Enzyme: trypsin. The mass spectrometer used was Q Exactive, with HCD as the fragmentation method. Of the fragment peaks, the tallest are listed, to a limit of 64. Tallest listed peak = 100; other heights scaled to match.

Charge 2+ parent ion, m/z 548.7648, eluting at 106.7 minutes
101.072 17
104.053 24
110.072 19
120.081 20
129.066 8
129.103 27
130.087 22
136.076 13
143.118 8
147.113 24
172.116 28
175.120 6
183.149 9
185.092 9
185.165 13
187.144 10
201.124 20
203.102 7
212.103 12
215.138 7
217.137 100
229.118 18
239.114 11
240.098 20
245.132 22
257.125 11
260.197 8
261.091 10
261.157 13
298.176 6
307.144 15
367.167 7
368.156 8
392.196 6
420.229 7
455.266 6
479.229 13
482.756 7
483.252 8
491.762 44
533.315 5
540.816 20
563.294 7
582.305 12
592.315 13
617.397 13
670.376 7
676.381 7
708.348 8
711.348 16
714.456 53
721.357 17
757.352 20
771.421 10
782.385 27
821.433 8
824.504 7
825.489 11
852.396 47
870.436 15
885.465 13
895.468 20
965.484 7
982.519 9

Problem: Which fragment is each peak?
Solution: 104.053 (M immonium), 129.103 (y1-18), 130.087 (y1-17), 147.113 (y1), 217.137 (a2), 245.132 (b2), 261.157 (y2), 392.196 (y3), 479.229 (y4), 592.315 (y5), 721.357 (y6), 852.396 (y7), 965.484 (y8)

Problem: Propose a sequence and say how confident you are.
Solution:
  MIMELSMNK | 0.99

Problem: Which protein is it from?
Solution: Ral GTPase activating protein catalytic subunit alpha 2 (RALGAPA2, A0A8V0YYS5, Gallus gallus), residues 553 to 561.

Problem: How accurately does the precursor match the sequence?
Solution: Taking 548.7636 as the calculated m/z, the error equals +2.2 ppm.

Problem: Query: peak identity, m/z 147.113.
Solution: The ion y1 gives the peak at m/z 147.113; it corresponds to the last residue (K), charge 1+.